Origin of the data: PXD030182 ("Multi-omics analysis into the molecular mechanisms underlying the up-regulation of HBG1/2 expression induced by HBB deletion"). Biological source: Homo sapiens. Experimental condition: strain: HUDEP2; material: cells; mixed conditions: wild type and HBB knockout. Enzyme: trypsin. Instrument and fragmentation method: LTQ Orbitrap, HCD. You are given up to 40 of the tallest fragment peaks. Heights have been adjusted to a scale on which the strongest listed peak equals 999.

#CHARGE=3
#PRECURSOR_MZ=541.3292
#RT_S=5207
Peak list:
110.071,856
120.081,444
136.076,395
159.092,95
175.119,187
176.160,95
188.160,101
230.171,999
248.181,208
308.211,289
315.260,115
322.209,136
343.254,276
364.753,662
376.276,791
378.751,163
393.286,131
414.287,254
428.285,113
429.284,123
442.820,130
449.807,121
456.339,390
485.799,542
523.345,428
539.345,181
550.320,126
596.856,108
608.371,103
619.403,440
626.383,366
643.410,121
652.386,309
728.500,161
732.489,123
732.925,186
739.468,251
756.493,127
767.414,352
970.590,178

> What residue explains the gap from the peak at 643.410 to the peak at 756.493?
The gap amounts to 113.083; the matching residue is leucine or isoleucine (L/I) at residue mass 113.084.

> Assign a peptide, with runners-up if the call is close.
[TMT6plex]-RLGSLVDEFK[TMT6plex], 0.99

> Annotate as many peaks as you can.
376.276 y1 | 523.345 y2 | 652.386 y3 | 767.414 y4 | 643.410 b4 | 322.209 b4^2+ | 756.493 b5 | 378.751 b5^2+ | 428.285 b6^2+ | 970.590 b7 | 485.799 b7^2+ | 550.320 b8^2+ | 626.383 b4-NH3 | 739.468 b5-NH3 | 728.500 a5 | 120.081 immonium F | 230.171 whole tag

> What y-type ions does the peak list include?
y1, y2, y3 and y4.

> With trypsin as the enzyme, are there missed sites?
Missed cleavages: 1; C-terminal to R1.